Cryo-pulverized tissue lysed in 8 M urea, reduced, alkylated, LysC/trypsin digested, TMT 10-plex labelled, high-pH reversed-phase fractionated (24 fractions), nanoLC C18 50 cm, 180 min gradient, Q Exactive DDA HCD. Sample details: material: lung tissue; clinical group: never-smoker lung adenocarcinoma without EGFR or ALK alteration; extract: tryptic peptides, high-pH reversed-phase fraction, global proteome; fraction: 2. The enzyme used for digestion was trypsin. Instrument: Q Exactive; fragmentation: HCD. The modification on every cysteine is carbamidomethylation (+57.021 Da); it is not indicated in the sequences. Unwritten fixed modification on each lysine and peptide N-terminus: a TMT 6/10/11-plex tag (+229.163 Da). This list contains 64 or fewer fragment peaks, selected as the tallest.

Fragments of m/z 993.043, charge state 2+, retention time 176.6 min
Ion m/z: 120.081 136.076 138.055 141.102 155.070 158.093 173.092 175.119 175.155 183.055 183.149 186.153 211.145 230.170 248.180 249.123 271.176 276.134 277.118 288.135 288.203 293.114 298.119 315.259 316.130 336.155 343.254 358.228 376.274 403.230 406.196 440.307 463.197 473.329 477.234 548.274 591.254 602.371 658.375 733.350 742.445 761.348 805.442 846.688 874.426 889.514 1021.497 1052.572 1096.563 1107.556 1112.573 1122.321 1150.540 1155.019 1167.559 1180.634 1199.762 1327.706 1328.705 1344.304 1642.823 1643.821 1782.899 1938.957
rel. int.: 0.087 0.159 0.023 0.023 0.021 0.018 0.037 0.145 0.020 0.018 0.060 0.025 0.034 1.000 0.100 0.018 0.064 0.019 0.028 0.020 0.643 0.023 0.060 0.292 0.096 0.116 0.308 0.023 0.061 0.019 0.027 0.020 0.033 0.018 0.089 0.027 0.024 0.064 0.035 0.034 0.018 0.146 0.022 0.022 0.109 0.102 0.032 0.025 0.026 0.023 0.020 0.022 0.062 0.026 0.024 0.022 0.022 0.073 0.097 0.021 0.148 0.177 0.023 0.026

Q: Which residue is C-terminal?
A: R = arginine.

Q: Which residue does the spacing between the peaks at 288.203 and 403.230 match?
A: Gap: 115.027 | Match: aspartate (D) | Residue mass: 115.027

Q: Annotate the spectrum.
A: imm(F) at 120.081 | imm(Y) at 136.076 | y1-NH3+ at 158.093 | y1+ at 175.119 | int. PI-CO at 183.149 | int. PI at 211.145 | cleaved tag at 230.170 | y2-NH3+ at 271.176 | int. FQ at 276.134 | int. PW[Dioxidation]-CO at 288.135 | y2+ at 288.203 | a1+ at 315.259 | int. PW[Dioxidation] at 316.130 | b1+ at 343.254 | y3+ at 403.230 | b2+ at 440.307 | int. PW[Dioxidation]F at 463.197 | int. PW[Dioxidation]FQ at 591.254 | b3+ at 658.375 | b4+ at 805.442 | y7+ at 889.514 | y8+ at 1052.572 | b6+ at 1096.563 | y9+ at 1180.634 | y10+ at 1327.706 | y10+ 13C at 1328.705 | y12+ at 1642.823 | y12+ 13C at 1643.821

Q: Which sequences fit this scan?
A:
#1 IPW[Dioxidation]FQYPIIYDIR - very likely, 90%

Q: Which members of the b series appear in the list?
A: b1, b2, b3, b4 and b6.

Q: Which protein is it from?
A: Prohibitin-2 (PHB2, Q99623), residues 72 to 84.

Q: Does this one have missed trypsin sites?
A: No missed cleavages.